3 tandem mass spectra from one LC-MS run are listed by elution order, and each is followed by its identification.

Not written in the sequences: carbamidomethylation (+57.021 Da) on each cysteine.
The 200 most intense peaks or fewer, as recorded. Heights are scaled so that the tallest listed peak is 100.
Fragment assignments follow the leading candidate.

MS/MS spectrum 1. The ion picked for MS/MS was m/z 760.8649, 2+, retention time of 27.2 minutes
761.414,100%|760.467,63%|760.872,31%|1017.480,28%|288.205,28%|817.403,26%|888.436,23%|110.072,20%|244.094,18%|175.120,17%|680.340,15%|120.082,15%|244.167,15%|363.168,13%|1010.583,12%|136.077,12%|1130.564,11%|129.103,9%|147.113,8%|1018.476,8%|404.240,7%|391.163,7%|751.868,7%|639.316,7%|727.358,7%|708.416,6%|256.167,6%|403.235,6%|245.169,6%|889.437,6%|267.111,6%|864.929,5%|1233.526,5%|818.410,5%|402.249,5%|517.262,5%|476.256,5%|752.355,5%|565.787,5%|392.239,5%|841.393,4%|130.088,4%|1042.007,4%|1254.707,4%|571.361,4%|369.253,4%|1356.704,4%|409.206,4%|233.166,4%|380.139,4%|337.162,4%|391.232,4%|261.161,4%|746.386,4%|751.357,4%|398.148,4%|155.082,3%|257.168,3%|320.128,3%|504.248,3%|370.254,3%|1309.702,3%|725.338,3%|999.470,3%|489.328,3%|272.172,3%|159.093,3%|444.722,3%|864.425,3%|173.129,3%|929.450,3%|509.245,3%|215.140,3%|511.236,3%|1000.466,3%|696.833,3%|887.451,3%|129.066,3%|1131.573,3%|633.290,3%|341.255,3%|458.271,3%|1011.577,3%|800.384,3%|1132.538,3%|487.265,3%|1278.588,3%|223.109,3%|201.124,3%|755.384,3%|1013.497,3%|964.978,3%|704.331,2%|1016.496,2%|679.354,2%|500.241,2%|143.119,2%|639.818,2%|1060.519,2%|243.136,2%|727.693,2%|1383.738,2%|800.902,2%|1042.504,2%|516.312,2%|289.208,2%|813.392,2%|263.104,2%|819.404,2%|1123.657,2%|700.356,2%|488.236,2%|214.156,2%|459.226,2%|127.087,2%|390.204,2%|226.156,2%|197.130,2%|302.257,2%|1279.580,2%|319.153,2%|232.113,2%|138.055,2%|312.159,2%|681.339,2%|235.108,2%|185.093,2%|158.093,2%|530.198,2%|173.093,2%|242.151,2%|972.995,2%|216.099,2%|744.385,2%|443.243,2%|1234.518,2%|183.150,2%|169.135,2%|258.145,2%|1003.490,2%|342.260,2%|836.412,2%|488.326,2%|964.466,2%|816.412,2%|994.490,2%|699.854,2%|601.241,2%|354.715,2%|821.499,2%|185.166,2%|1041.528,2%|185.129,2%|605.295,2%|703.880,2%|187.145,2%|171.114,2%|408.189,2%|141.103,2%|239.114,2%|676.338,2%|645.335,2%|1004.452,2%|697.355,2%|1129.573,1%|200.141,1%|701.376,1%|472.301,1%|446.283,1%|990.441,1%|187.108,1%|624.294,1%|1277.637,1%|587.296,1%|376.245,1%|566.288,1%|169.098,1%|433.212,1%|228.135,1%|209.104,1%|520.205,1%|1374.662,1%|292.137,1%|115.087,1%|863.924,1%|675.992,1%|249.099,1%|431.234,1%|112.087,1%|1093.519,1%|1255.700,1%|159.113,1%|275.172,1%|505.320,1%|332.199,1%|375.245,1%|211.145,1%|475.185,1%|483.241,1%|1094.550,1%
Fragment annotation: y1 at 175.120 | y2 at 288.205 | y3 at 403.235 | y5 at 680.340 | y6 at 817.403 | y6^2+ at 409.206 | y7 at 888.436 | y7^2+ at 444.722 | y8 at 1017.480 | y8^2+ at 509.245 | y9 at 1130.564 | y9^2+ at 565.787 | y10 at 1277.637 | y10^2+ at 639.316 | y11^2+ at 696.833 | y12^2+ at 725.338 | b2 at 129.066 | b3 at 244.094 | b4 at 391.163 | b5 at 504.248 | b6 at 633.290 | b7 at 704.331 | b8 at 841.393 | b9 at 1004.452 | b11 at 1233.526 | y1-NH3 at 158.093 | y8-H2O at 999.470 | y11-H2O at 1374.662 | a3 at 216.099 | a4 at 363.168 | a5 at 476.256 | a6 at 605.295 | a7 at 676.338 | a8 at 813.392 | precursor-NH3^2+ at 752.355 | int(AH) at 209.104 | int(LE-CO) at 215.140 | int(FL-CO) at 233.166 | int(DF-CO) at 235.108 | int(LE) at 243.136 | int(FL) at 261.161 | int(DF) at 263.104 | int(GDF) at 320.128 | int(FLE) at 390.204 | int(GDFL) at 433.212 | int(HYNN(deam)) at 530.198 | H immonium at 110.072 | R-NH3 immonium at 112.087 | F immonium at 120.082 | Y immonium at 136.077 | y2 isotope at 289.208 | y9^2+ isotope at 566.288 | y10^2+ isotope at 639.818 | y5 isotope at 681.339 | y6 isotope at 818.410 | y7 isotope at 889.437 | y8-H2O isotope at 1000.466 | y8 isotope at 1018.476 | y9 isotope at 1131.573 | b11 isotope at 1234.518
Plausible peptides:
- AGDFLEAHYNN(deam)LR, 0.90
- AGDFLEAHYN(deam)NLR, 0.10
Positional isomers that this scan does not fully resolve.
Matched intensity: 40%
Bond coverage: 12 of 12
Protein: Complement C3 (C3, A0A9L0RG95)
Species: Equus caballus

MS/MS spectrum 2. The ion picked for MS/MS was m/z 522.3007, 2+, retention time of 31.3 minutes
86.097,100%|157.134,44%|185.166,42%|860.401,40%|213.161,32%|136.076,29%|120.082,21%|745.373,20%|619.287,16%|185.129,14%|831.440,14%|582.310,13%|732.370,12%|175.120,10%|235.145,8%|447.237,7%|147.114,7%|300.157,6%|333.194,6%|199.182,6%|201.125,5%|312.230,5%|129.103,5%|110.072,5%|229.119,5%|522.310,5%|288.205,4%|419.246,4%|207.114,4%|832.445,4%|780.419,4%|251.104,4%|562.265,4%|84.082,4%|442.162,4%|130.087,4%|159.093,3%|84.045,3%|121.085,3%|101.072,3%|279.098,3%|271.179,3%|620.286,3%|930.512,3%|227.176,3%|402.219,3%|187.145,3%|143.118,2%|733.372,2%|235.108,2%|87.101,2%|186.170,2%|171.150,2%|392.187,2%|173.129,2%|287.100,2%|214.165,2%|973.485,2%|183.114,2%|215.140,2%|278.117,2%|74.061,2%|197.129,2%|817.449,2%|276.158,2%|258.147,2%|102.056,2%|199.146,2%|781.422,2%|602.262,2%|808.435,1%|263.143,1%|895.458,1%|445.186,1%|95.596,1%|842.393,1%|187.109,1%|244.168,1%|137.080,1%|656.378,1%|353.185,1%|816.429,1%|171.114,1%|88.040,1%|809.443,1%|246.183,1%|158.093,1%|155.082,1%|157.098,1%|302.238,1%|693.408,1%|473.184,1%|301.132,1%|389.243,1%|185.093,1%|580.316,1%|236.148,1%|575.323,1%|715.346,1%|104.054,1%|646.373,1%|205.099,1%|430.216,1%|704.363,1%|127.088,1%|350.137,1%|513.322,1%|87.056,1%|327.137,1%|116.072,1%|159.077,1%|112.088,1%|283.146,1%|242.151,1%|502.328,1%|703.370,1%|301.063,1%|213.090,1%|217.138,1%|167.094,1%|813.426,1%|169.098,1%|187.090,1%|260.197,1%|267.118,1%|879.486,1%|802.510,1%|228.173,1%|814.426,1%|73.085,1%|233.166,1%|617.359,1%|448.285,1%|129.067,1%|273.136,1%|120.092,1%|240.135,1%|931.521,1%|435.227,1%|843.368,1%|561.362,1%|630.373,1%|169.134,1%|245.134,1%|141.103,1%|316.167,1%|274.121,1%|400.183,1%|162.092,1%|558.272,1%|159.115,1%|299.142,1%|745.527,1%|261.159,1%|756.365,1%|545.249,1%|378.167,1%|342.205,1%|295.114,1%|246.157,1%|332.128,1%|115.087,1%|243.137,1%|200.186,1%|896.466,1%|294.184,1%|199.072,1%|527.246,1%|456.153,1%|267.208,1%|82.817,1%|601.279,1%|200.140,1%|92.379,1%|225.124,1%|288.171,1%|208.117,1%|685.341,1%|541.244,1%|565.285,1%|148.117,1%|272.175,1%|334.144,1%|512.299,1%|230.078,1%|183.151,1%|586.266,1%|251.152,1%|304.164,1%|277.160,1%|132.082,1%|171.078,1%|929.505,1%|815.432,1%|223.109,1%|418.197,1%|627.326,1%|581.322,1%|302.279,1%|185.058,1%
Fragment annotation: y1 at 147.114 | y2 at 333.194 | y3 at 447.237 | y4 at 562.265 | y5 at 619.287 | y6 at 732.370 | y7 at 831.440 | y8 at 930.512 | b2 at 213.161 | b3 at 312.230 | y1-H2O at 129.103 | y1-NH3 at 130.087 | y2-NH3 at 316.167 | y5-NH3 at 602.262 | y6-NH3 at 715.346 | a2 at 185.166 | int(LG-CO) at 143.118 | int(LG) at 171.114 | int(VV-CO) at 171.150 | int(VV) at 199.146 | int(N(deam)N) at 230.078 | int(NW-CO) at 273.136 | int(GN(deam)N) at 287.100 | int(NW) at 301.132 | int(LGN(deam)N) at 400.183 | int(GN(deam)NW) at 473.184 | K-NH3 immonium at 84.082 | L/I immonium at 86.097 | N immonium at 87.056 | W immonium at 159.093 | L/I immonium isotope at 87.101 | y1 isotope at 148.117 | a2 isotope at 186.170 | b2 isotope at 214.165 | y5 isotope at 620.286 | y6 isotope at 733.372 | y7 isotope at 832.445 | y8 isotope at 931.521
Plausible peptides:
- IVVLGN(deam)NWK, 0.98
Matched intensity: 42%
Bond coverage: 8 of 8
Protein: SEC14 like lipid binding 3 (SEC14L3, A0A3Q2KSD9)
Species: Equus caballus

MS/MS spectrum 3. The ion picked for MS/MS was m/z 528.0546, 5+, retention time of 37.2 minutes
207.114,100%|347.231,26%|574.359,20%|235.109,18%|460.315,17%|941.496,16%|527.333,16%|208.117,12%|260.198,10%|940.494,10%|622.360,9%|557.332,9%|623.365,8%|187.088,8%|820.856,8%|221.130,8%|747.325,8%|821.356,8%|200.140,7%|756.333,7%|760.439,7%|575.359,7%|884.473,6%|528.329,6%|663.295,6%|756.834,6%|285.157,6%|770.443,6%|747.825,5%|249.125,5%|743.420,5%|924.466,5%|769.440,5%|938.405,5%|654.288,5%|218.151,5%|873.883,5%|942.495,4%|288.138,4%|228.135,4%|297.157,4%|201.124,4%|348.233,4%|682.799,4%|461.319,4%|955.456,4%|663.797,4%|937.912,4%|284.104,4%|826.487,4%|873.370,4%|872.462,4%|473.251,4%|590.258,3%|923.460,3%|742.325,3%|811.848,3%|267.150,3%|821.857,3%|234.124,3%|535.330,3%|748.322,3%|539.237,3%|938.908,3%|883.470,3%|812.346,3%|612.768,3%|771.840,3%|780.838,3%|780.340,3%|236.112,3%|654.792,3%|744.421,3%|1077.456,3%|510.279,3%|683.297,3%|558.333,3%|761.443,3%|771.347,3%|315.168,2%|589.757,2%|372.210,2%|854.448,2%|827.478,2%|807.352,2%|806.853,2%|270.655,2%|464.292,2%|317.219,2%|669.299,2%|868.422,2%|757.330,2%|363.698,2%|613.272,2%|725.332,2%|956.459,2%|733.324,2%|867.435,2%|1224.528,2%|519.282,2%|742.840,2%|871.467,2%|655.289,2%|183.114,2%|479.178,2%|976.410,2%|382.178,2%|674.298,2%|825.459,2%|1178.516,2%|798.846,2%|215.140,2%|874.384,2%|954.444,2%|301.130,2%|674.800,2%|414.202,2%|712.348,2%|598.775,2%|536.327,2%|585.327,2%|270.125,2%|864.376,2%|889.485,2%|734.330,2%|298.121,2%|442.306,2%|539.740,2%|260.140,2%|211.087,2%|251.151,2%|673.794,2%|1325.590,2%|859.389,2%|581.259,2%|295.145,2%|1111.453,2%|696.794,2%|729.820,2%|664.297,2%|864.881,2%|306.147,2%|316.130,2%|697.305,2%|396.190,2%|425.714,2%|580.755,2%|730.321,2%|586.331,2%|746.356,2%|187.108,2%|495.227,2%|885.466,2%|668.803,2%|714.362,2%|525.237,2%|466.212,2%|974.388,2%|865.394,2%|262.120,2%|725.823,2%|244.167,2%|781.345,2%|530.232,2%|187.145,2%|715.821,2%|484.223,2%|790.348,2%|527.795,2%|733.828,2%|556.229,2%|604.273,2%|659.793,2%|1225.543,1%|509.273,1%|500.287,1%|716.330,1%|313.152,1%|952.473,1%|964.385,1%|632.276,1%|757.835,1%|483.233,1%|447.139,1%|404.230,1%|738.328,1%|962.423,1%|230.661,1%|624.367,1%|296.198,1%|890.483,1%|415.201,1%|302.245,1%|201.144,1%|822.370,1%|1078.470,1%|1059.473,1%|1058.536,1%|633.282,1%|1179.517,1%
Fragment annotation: y2 at 260.198 | y3 at 347.231 | y4 at 460.315 | y4^2+ at 230.661 | y5 at 574.359 | y6 at 760.439 | y7 at 889.485 | b2 at 235.109 | b3 at 382.178 | b12^2+ at 729.820 | b13^2+ at 780.340 | b15^2+ at 937.912 | y4-H2O at 442.306 | y5-NH3 at 557.332 | y6-NH3^2+ at 372.210 | y7-H2O at 871.467 | y7-NH3 at 872.462 | y8-NH3 at 1058.536 | y15-H2O^2+ at 952.473 | b13-H2O^2+ at 771.347 | b13-NH3^2+ at 771.840 | b14-H2O^2+ at 864.376 | a2 at 207.114 | int(LS-H2O) at 183.114 | int(LT-CO) at 187.145 | int(NL-CO) at 200.140 | int(LS) at 201.124 | int(LT) at 215.140 | int(FT-CO) at 221.130 | int(NL) at 228.135 | int(FT) at 249.125 | int(HL) at 251.151 | int(TW-CO) at 260.140 | int(FF-CO) at 267.150 | int(TW-H2O) at 270.125 | int(TW) at 288.138 | int(FF) at 295.145 | int(NLS-H2O) at 297.157 | int(WE-H2O) at 298.121 | int(WN) at 301.130 | int(NLS) at 315.168 | int(WE) at 316.130 | int(TDDD) at 447.139 | int(FTDD) at 479.178 | int(NL-CO) isotope at 201.144 | a2 isotope at 208.117 | b2 isotope at 236.112 | y3 isotope at 348.233 | y4 isotope at 461.319 | y5-NH3 isotope at 558.333 | y5 isotope at 575.359 | b12^2+ isotope at 730.321 | y6 isotope at 761.443 | b13^2+ isotope at 780.838 | b13^2+ 2nd isotope at 781.345 | b14-H2O^2+ isotope at 864.881 | y7 isotope at 890.483 | b15^2+ isotope at 938.405 | b15^2+ 2nd isotope at 938.908
Plausible peptides:
- SFFTDDDKHDHLTWEWNLSIK isolated at M+2, 0.90
Matched intensity: 46%
Bond coverage: 10 of 20
Protein: Rho GDP dissociation inhibitor beta (ARHGDIB, A0A9L0TM36)
Species: Equus caballus

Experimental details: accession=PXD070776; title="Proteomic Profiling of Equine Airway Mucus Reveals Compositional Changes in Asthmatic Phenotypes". The sample comes from Equus caballus. Alcian Blue precipitation of mucus from cell-free BALF, resolubilisation, dialysis, FASP with Lys-C/trypsin digestion, C18 StageTip desalting; nano-LC (PepMap C18, 50 cm) on Q Exactive HF, data-dependent top-15, label-free quantification. The sample: material: airway mucus from bronchoalveolar lavage fluid; extract: Alcian Blue precipitated mucus pellet, FASP tryptic digest. enzyme=trypsin. Acquisition details: instrument Q Exactive HF, fragmentation HCD.